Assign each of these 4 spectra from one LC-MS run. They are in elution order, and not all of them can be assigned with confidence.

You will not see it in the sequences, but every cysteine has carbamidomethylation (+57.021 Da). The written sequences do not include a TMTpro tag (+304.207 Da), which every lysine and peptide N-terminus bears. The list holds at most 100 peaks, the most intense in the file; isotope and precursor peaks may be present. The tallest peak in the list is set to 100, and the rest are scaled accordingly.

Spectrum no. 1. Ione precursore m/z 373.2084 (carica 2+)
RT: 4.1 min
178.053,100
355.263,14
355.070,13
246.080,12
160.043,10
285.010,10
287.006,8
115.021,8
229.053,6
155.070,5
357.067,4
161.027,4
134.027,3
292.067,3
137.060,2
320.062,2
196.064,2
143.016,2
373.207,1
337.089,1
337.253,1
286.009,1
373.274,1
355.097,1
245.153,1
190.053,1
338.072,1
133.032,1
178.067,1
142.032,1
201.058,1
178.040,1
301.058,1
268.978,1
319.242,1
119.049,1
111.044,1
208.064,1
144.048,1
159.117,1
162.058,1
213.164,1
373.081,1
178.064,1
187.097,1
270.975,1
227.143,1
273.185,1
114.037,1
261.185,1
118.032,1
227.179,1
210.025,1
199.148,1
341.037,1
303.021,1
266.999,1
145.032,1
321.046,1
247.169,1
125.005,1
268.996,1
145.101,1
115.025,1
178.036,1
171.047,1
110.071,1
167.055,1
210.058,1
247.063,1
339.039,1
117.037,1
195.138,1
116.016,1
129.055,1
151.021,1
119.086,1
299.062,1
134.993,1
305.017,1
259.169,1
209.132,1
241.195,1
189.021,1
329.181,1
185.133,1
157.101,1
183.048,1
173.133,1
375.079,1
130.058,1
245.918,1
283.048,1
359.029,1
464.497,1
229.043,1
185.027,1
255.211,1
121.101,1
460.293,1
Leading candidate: none found
Observed mass: 744.402 Da

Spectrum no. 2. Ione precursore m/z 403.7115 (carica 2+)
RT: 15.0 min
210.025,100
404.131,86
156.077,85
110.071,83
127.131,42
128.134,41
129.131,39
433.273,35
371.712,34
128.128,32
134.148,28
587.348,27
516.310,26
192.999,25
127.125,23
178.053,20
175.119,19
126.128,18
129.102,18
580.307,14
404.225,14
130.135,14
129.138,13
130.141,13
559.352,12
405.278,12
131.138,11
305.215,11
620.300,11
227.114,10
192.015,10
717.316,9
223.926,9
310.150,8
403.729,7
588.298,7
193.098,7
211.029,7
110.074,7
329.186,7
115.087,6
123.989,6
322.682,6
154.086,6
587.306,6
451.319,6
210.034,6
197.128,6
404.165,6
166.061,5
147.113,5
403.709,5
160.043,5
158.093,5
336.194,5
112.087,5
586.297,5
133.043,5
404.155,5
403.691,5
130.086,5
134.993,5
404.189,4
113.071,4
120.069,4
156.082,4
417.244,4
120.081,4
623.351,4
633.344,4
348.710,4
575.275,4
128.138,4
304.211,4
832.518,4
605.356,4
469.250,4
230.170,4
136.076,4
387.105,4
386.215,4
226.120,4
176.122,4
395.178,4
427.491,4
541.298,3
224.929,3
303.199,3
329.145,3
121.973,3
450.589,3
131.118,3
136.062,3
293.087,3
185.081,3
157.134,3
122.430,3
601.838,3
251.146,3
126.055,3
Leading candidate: unassigned
Observed mass: 805.408 Da

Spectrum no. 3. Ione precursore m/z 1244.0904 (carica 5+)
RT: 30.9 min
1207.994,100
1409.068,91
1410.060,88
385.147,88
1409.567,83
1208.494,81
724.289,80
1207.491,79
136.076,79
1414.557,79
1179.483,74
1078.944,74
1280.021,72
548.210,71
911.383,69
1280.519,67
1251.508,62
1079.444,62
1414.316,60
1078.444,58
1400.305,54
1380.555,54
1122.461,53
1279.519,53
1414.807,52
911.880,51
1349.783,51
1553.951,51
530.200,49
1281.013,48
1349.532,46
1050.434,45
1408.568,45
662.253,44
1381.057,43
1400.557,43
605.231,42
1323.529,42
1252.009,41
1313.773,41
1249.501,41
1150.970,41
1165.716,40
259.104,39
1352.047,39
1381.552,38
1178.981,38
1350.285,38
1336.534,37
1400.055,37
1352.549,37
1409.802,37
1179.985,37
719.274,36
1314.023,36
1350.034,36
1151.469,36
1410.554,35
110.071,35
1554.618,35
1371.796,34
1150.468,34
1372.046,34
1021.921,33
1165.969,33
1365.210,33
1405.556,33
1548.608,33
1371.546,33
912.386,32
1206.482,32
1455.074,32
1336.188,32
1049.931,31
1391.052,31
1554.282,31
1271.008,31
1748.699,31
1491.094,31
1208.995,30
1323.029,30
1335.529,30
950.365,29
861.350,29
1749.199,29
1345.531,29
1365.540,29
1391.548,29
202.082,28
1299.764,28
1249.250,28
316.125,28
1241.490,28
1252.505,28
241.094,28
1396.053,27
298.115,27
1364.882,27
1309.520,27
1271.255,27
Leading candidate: not identified
Observed mass: 6215.416 Da

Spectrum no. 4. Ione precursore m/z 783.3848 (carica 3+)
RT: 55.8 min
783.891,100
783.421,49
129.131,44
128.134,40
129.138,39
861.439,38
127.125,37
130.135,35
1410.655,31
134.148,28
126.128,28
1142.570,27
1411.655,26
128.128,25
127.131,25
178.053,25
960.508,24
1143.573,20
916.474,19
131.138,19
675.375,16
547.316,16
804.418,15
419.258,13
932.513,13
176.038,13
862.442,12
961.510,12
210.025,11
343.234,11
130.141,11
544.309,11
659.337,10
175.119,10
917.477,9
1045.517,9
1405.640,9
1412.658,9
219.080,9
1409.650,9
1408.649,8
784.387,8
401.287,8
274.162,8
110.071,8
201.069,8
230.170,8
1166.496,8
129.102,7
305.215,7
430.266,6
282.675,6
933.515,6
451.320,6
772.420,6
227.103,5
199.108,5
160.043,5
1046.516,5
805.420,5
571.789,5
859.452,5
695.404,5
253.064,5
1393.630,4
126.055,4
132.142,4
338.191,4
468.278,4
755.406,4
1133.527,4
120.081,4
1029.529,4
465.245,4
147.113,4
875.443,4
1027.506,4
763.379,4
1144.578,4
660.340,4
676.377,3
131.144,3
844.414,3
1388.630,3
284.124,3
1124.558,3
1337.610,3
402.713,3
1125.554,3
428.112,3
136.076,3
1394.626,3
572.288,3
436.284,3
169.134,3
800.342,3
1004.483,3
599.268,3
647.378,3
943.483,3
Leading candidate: unknown
Observed mass: 2347.133 Da

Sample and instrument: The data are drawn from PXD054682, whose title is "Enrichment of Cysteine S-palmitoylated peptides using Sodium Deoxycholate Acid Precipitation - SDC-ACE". Species in the dataset: Acyrthosiphon pisum and Mus musculus. The study introduces SDC-ACE, an enrichment method for S-palmitoylated peptides based on their co-precipitation with sodium deoxycholate under acidic conditions. It is applied to mouse brain, to six mouse tissues compared by TMTpro labelling, and to brains of diabetic db/db mice versus wild type. Conditions of this sample: material: tissue membrane protein fraction (pooled TMT mix of six tissues); tmt channels: kidney, heart, brain, liver, brown adipose tissue, white adipose tissue (2 replicates each), tissue mixture; extract: SDC-ACE enriched de-palmitoylated peptides; method: TMTpro labelling, high pH RP fractionation, Orbitrap Exploris 480, HCD; fraction: high pH fraction 05. Proteins were cut into peptides with trypsin. Fragmentation was carried out by HCD.